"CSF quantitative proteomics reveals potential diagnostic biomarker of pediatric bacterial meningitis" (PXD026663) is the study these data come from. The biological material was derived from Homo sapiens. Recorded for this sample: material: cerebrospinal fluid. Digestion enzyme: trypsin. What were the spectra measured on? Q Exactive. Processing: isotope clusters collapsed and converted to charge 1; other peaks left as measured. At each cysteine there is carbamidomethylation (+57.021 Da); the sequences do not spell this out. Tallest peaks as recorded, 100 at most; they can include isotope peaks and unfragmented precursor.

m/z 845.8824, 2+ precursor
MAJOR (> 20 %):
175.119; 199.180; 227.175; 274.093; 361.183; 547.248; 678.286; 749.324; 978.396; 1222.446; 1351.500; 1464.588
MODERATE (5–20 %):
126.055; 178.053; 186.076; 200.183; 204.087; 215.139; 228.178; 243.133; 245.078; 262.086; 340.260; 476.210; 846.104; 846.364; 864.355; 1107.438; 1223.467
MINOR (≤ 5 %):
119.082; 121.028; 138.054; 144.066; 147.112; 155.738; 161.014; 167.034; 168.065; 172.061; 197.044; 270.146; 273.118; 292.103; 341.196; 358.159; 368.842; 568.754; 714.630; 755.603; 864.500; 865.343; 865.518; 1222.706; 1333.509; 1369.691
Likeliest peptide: IILEDENDAMADADR 0.99
Calculated mass: 1689.7516 Da
Mass error: -0.8 ppm
Explained intensity: 73%
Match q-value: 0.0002
Protein match: Protein MENT (MENT, Q9BUN1)
Residues: 62-76
Precursor neutral mass: 1689.750 Da
Residues whose order the peaks leave open: E4-D5, A13-D14
Fragment annotation: 175.119 y1, 199.180 a2, 200.183 a2 iso1, 215.139 internal LE-CO, 227.175 b2, 228.178 b2 iso1, 243.133 internal LE, 245.078 internal ED, 273.118 y2-NH3, 340.260 b3, 358.159 internal LED, 361.183 y3, 476.210 y4, 547.248 y5, 678.286 y6, 749.324 y7, 864.355 y8, 978.396 y9, 1107.438 y10, 1333.509 y12-H2O, 1351.500 y12, 1464.588 y13